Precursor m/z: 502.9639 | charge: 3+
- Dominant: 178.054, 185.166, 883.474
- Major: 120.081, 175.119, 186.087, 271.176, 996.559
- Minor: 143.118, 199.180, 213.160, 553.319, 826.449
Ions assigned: y1 +R 175.12, y5 553.32, y8 +SSV 826.45, y9 +G 883.47, y10 +L 996.56, b2 +IV 213.16, y2-NH3 271.18, a2 185.17, int. GAG 186.09
Rank 1: IVGAGLLGSSVGHALR (90%)
Calculated monoisotopic mass: 1505.8678 Da; Explained intensity: 67%; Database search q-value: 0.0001

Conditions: The material is from Microbacterium sp. LEw-1055. Recorded for this sample: strain: Viu22. Proteolytic enzyme: trypsin. The instrument used was Q Exactive HF.